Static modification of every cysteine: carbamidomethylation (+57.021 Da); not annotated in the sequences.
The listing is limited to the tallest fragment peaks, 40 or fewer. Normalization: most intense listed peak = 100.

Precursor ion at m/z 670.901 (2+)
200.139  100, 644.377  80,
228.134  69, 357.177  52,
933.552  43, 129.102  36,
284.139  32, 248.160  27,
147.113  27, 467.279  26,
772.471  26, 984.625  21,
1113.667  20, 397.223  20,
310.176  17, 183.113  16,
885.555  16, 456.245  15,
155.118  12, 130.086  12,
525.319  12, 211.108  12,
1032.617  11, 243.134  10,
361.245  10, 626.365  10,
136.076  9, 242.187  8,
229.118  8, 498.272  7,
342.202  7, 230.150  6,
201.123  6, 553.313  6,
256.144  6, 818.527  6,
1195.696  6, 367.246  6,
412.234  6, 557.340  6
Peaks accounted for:
147.113 → y1
248.160 → y2
361.245 → y3
644.377 → y5
772.471 → y6
885.555 → y7
984.625 → y8
1113.667 → y9
557.340 → y9 2+
228.134 → b2
357.177 → b3
456.245 → b4
129.102 → y1-H2O
130.086 → y1-NH3
230.150 → y2-H2O
626.365 → y5-H2O
211.108 → b2-NH3
200.139 → a2
201.123 → EV-CO internal
229.118 → EV internal
242.187 → IK internal
243.134 → LE internal
256.144 → PW-CO internal
284.139 → PW internal
342.202 → LEV internal
397.223 → PWI internal
412.234 → KPW internal
498.272 → PWIT internal
525.319 → IKPW internal
Best hit: NLEVIKPWITK
How sure: near certain
Modified residues: none | Bond coverage: 8 of 10 | Source protein: Serine/arginine repetitive matrix protein 1 (SRRM1, Q8IYB3) | Location: 44-54 | Residues whose order the peaks leave open: N1-L2, P7-W8

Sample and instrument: Sample organism: Homo sapiens. Experimental condition: clinical group: histologically normal; time: adult; material: monocytes; extract: basic reversed-phase peptide fractionation; method: basic reversed-phase fractionation, LTQ Orbitrap Elite; fraction: 05. Fragmentation = HCD.